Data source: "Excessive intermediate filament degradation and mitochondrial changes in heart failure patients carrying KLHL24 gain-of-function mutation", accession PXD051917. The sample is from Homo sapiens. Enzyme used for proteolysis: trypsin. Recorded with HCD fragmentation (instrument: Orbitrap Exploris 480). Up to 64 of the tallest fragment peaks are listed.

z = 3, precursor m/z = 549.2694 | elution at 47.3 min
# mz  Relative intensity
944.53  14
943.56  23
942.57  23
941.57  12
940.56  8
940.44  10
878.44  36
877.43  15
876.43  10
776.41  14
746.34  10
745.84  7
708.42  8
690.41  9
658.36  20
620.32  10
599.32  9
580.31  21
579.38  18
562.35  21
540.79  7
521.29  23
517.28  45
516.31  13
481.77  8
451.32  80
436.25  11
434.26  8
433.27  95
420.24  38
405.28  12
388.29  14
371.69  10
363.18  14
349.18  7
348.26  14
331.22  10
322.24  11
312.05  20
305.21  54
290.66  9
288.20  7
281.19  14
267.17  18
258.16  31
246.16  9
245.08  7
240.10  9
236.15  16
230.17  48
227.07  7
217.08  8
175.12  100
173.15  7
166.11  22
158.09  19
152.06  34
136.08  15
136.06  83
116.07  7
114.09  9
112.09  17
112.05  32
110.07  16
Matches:
1. (tmtpro)-MYEEQSQDRR (90%)
Mods: a TMTpro tag on the N-terminus; Elemental formula: C61[13C]7H109N19[15N]2O24S; Calculated mass: 1644.7851 Da; Error: +0.8 ppm; Bond coverage: 4 of 9; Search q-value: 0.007; Source protein: E3 ubiquitin-protein ligase CBL-B (CBLB, Q13191); Organism: Homo sapiens; Residues the ladder does not order: E3-D8
What each peak is: 112.09 immonium R-NH3, 136.08 immonium Y, 158.09 y1-NH3, 166.11 y2 2+, 175.12 y1, 305.21 whole tag, 331.22 y2, 436.25 b1, 599.32 b2